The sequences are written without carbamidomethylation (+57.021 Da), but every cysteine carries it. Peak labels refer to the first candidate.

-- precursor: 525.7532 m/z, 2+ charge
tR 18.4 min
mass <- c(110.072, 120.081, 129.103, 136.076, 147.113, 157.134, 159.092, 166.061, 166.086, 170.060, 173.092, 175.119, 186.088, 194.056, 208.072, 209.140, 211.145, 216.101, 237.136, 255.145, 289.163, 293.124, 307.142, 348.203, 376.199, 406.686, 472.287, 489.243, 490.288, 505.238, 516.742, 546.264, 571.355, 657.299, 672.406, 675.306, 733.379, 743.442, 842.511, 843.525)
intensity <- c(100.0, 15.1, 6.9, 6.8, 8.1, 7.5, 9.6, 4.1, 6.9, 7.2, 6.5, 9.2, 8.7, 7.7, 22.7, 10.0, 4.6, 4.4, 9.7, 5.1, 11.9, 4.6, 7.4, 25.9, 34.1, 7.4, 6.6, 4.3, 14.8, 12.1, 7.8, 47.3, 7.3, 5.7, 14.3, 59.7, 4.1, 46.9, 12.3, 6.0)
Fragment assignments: -
Peptide call: no confident match

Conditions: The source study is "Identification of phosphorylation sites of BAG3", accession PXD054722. Taxonomy: Homo sapiens. Conditions of this sample: strain: HEK293; material: cells; genotype: BAG3-FLAG + CaMKIIδ(D-S)-Myc overexpression; extract: anti-FLAG immunoprecipitate, BAG3 gel band, trypsin digest. The digestion used trypsin. Recorded with HCD fragmentation (instrument: Q Exactive).